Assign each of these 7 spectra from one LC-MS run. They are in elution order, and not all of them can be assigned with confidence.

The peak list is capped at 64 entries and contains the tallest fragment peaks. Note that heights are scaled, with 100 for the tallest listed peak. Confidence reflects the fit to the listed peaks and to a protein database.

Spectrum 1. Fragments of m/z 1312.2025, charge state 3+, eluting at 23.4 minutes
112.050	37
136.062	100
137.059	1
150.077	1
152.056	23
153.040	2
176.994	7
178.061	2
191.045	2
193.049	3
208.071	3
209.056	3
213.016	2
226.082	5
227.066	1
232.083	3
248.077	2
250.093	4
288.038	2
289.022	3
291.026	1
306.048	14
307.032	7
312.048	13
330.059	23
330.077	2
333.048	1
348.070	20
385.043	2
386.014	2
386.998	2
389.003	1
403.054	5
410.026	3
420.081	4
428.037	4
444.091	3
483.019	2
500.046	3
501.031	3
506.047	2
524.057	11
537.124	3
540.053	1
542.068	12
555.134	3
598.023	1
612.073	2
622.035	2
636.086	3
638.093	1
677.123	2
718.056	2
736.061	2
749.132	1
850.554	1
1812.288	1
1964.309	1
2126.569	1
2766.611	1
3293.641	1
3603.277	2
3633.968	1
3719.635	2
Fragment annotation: none made
Peptide candidates: unassigned
Precursor neutral mass: 3933.586 Da

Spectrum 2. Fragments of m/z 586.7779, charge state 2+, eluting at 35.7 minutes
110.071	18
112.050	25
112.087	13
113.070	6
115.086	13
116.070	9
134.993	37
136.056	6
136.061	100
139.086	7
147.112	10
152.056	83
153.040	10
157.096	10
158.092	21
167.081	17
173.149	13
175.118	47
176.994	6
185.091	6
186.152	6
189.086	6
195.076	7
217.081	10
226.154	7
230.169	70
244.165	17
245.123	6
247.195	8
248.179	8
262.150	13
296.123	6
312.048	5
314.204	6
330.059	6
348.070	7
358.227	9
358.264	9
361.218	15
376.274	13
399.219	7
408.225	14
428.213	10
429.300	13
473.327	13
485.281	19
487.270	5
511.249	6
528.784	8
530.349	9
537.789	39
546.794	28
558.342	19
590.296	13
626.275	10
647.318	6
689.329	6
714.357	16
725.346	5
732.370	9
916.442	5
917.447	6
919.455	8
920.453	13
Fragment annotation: immonium R-NH3 = 112.087, y1-NH3 = 158.092, y1 = 175.118, intact tag = 230.169, y5-H3PO4 = 485.281, precursor-H3PO4²⁺ = 537.789, b4 = 590.296, b5 = 647.318
Peptide candidates: {"[TMT6plex]-STGDGT[Phospho]LGR": "uncertain, 45%"}
Precursor neutral mass: 1171.541 Da

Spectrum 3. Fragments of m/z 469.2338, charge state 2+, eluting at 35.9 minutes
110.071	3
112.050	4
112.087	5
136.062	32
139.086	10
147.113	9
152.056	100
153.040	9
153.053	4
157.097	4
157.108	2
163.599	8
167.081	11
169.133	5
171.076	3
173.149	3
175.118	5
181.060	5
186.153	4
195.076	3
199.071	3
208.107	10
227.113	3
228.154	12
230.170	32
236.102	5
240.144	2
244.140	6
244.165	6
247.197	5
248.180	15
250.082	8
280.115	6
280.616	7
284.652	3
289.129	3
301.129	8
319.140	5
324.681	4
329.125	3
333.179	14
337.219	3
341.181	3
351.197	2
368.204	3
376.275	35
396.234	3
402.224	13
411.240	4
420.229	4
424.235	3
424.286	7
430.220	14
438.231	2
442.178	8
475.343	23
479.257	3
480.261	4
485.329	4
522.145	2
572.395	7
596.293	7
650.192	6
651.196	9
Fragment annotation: none made
Peptide candidates: no reliable match
Precursor neutral mass: 936.453 Da

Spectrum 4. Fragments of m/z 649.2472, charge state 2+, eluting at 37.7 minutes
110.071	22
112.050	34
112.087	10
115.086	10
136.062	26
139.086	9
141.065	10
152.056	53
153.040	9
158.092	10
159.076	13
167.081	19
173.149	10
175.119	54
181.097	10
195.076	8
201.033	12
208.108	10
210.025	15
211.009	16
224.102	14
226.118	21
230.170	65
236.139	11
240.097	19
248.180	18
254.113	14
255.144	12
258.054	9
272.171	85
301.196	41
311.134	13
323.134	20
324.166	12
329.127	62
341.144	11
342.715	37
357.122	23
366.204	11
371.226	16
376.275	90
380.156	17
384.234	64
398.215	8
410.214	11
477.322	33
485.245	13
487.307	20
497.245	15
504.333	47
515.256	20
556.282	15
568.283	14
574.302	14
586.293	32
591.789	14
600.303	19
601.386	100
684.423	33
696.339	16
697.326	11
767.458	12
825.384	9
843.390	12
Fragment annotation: none made
Peptide candidates: none found
Precursor neutral mass: 1296.480 Da

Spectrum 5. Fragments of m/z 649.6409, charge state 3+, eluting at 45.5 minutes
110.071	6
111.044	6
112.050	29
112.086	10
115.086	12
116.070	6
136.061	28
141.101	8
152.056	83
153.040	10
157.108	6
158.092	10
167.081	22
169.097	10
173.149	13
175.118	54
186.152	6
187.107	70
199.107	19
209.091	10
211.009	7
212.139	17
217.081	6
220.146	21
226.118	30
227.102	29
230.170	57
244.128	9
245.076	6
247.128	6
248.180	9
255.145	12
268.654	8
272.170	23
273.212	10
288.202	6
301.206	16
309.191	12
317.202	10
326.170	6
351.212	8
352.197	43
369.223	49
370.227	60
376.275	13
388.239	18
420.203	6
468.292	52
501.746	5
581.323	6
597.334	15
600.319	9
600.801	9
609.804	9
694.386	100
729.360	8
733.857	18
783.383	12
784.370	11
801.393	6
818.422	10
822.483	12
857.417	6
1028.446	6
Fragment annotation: immonium R-NH3 = 112.086, y2-H2O = 169.097, y2 = 187.107, intact tag = 230.170, b1 = 317.202, b4 = 600.319, b5 = 729.360, b12-H3PO4²⁺ = 733.857, b6 = 857.417
Peptide candidates: {"[TMT6plex]-SGPEEQPRDTAS[Phospho]PVPA": "favoured, 75%", "[TMT6plex]-SGPEEQPRDT[Phospho]ASPVPA": "outside chance, 5%"}
The doubt is over which residue is modified.
Precursor neutral mass: 1945.901 Da

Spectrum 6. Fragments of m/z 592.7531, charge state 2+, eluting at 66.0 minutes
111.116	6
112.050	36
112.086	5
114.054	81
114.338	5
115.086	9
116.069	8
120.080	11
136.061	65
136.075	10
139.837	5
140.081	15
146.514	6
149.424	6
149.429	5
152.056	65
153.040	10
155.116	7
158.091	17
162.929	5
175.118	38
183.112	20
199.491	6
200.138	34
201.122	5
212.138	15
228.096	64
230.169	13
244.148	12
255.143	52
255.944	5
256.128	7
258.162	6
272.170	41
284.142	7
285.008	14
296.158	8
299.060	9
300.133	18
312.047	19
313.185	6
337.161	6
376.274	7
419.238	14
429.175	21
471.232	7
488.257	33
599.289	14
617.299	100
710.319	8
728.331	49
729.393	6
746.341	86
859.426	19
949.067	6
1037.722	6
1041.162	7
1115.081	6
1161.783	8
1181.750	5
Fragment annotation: immonium R-NH3 = 112.086, b1 = 114.054, immonium F = 120.080, y1-NH3 = 158.091, y1 = 175.118, b2 = 228.096, y2-NH3 = 255.143, y2 = 272.170, a3 = 313.185, y3 = 419.238, y4-H3PO4 = 488.257, y5-H3PO4 = 617.299, y6-H3PO4 = 746.341, y7-H3PO4 = 859.426
Peptide candidates: {"[Acetyl]-ANLEES[Phospho]FPR": "secure, 98%"}
Precursor neutral mass: 1183.492 Da

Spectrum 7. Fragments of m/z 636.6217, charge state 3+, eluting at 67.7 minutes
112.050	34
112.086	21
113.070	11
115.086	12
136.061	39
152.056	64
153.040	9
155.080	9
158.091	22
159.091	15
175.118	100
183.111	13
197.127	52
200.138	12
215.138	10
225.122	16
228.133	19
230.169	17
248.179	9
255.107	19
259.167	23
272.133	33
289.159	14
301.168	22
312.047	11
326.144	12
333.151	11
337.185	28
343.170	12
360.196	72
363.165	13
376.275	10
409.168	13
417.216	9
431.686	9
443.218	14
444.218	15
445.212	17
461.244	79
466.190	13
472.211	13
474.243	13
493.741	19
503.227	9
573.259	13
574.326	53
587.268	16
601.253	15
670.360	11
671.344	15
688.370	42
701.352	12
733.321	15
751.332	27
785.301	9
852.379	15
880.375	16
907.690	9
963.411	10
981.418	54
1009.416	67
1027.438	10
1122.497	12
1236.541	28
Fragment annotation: none made
Peptide candidates: no confident match
Precursor neutral mass: 1906.843 Da

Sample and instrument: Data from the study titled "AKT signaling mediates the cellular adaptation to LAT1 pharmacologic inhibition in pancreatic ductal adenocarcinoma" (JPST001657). The sample material stems from Homo sapiens. The proteins underwent trypsin digestion. Instrument = Q Exactive.